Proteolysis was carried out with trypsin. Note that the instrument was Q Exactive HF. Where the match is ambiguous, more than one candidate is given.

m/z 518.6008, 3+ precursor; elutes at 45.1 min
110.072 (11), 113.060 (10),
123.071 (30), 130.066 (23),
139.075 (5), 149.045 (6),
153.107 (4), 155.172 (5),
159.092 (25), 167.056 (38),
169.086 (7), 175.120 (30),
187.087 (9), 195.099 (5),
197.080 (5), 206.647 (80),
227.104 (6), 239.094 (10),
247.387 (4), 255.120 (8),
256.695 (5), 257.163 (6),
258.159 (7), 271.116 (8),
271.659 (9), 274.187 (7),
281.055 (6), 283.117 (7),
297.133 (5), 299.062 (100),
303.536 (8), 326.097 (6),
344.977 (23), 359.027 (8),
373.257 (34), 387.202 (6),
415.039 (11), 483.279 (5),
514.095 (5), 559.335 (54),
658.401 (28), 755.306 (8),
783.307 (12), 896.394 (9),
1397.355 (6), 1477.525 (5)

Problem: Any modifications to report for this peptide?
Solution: No, none.

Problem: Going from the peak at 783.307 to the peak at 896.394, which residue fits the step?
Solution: Observed 113.087, residue mass 113.084, matched to leucine or isoleucine (L/I).

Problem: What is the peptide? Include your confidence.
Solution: GAEHSDWLVWVVR (prob. 99%)

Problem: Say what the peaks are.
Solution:
mz,ion
559.34,y4+
373.26,y3+
175.12,y1+
658.40,y5+
159.09,Imm-W
783.31,b7+
110.07,Imm-H
271.66,y4-NH3++
896.39,b8+
755.31,a7+
274.19,y2+
257.16,y2-NH3+

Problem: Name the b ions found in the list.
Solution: b7 and b8.